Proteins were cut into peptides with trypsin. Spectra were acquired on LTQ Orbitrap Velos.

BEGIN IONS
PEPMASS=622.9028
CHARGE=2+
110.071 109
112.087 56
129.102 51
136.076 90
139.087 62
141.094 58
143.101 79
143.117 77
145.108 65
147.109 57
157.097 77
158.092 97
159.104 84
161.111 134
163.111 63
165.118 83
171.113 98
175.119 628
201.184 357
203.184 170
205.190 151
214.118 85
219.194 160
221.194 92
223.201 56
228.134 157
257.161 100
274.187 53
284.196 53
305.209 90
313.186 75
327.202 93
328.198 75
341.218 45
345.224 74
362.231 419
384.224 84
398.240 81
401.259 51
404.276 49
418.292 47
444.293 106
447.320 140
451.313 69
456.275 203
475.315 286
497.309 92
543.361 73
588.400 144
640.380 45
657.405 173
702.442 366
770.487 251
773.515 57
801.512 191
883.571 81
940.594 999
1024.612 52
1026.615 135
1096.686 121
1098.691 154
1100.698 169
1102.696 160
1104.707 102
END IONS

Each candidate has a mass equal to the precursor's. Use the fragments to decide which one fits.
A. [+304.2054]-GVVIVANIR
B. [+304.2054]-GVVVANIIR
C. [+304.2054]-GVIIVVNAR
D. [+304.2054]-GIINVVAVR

Selected: D, [+304.2054]-GIINVVAVR. Per candidate, the matched b and y ions number 3 for A, 3 for B, 3 for C and 13 for D.

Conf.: 0.99
Marked peaks:
  112.087 R-NH3 immonium
  158.092 y1-NH3
  175.119 y1
  257.161 y2-NH3
  274.187 y2
  313.186 int NVV
  327.202 int INV
  328.198 y3-NH3
  341.218 int IIN
  345.224 y3
  362.231 b1
  384.224 int NVVA
  444.293 y4
  447.320 a2
  475.315 b2
  543.361 y5
  588.400 b3
  640.380 y6-NH3
  657.405 y6
  702.442 b4
  770.487 y7
  773.515 a5
  801.512 b5
  883.571 y8